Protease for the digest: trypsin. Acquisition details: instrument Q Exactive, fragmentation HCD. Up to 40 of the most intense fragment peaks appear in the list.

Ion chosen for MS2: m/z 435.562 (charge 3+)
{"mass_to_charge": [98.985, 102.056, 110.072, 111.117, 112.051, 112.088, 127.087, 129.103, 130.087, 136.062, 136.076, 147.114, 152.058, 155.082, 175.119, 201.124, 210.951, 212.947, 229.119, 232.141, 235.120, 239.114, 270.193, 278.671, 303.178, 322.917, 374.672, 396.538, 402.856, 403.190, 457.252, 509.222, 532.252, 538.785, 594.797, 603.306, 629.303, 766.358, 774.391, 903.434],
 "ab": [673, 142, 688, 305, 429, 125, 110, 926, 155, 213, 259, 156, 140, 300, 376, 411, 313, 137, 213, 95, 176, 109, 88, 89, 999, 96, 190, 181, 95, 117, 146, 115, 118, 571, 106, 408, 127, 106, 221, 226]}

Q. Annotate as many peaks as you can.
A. {"imm(E)": 102.056, "imm(R-NH3)": 112.088, "imm(Y)": 136.076, "y1": 175.119, "a2": 201.124, "b2": 229.119, "y2": 303.178, "y8++": 457.252, "y5": 532.252, "y9++": 538.785, "y10-NH3++": 594.797, "y10++": 603.306, "y6": 629.303}

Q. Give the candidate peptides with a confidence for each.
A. VEYKRPGGDQR
Reliability: almost certain, 99%

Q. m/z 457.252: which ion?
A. The ion observed at m/z 457.252 is y8++. It represents the last 8 residues (KRPGGDQR), charge 2+.

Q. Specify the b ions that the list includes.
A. b2.